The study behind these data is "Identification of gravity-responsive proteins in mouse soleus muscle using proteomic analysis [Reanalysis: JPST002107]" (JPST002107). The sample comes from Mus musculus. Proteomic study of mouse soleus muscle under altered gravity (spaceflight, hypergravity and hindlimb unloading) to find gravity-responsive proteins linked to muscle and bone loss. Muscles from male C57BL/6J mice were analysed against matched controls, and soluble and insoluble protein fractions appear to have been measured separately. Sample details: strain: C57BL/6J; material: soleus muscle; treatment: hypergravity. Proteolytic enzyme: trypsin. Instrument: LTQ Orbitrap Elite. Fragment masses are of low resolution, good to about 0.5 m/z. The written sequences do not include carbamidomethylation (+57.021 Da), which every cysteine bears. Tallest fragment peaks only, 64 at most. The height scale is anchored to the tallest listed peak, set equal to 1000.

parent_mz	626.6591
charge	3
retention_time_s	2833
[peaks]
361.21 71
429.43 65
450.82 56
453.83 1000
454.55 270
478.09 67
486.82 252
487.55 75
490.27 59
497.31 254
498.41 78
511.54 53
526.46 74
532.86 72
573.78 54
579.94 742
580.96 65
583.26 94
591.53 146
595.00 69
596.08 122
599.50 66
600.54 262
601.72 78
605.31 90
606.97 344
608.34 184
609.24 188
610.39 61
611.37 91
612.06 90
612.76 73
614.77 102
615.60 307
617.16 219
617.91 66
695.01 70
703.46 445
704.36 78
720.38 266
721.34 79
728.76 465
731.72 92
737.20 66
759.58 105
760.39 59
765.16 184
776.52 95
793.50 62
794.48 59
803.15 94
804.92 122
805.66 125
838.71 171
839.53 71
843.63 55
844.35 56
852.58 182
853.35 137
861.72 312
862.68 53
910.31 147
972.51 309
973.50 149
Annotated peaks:
y3	361.21
y4	490.27
y6	793.50
y7(2+)	453.83
y8(2+)	511.54
y9(2+)	579.94
y12(2+)	731.72
y13(2+)	804.92
y14(2+)	861.72
b5	591.53
b6	720.38
b7(2+)	429.43
b8	972.51
b8(2+)	486.82
b10(2+)	617.16
b11(2+)	695.01
b12(2+)	759.58
b13(2+)	803.15
y6-NH3	776.52
b6-NH3	703.46
b14(2+) or y14-H2O(2+)	852.58
b6-NH3 isotope	704.36
b6 isotope	721.34
b8 isotope	973.50
Peptide call: RIFSSEHDIFRESVR
Match confidence: 99%
Formula: C82H128N26O25; Calculated monoisotopic mass: 1876.9544 Da; Error: +0.6 ppm; Backbone bonds with an ion: 12 of 14; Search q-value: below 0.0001; Protein: Long-chain specific acyl-CoA dehydrogenase, mitochondrial (Acadl, P51174); Residues: 51-65; Species: Mus musculus